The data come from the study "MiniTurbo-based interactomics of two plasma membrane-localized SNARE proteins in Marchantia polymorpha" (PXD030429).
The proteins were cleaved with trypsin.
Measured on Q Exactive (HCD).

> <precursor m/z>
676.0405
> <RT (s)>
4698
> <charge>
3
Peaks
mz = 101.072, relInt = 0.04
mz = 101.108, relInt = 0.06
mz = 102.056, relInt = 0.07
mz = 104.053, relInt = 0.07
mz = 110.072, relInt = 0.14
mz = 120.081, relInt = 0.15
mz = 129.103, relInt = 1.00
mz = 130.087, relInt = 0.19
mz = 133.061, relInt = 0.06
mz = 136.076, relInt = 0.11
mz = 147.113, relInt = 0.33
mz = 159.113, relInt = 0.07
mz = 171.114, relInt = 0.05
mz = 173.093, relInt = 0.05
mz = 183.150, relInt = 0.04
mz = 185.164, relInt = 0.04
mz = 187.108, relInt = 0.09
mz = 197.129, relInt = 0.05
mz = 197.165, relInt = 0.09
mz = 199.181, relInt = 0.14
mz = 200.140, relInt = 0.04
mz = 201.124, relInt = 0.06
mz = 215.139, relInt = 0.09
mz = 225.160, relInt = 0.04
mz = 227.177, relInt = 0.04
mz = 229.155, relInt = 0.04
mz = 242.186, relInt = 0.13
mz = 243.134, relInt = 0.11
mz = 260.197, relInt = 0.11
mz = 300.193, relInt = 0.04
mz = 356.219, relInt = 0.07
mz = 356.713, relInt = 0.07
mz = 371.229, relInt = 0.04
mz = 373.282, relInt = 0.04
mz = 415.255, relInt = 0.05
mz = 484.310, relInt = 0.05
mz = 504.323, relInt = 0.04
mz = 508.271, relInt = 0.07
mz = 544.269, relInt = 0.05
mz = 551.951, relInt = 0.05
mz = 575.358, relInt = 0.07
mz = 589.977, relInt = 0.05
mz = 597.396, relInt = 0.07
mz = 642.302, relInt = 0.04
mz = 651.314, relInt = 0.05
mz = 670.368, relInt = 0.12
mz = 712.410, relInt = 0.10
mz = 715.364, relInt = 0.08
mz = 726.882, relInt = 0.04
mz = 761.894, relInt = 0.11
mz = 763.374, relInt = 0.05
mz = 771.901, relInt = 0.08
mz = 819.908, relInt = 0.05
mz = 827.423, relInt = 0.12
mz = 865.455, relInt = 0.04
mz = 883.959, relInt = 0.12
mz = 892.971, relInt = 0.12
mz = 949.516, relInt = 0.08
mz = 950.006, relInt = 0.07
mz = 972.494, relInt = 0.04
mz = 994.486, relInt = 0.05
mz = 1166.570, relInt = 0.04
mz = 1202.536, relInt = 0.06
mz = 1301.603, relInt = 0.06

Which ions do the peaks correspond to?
[(147.113, "y1"), (260.197, "y2"), (373.282, "y3"), (504.323, "y4"), (575.358, "y5"), (712.410, "y6"), (356.713, "y6++"), (972.494, "y8"), (544.269, "y9++"), (1202.536, "y10"), (1301.603, "y11"), (651.314, "y11++"), (715.364, "y12++"), (771.901, "y13++"), (892.971, "y15++"), (949.516, "y16++"), (242.186, "b2"), (371.229, "b3"), (484.310, "b4"), (597.396, "b5"), (761.894, "b13++"), (827.423, "b14++"), (883.959, "b15++"), (129.103, "y1-H2O"), (130.087, "y1-NH3"), (642.302, "y11-H2O++"), (225.160, "b2-NH3"), (101.108, "a1"), (670.368, "p-NH3+++"), (199.181, "int(II-CO)"), (215.139, "int(LE-CO)"), (227.177, "int(II)"), (243.134, "int(LE)"), (356.219, "int(LEI)"), (102.056, "E immonium"), (104.053, "M immonium"), (110.072, "H immonium")]

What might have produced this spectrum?
KLEIIKVDDEMHAMLIK
How sure: 99%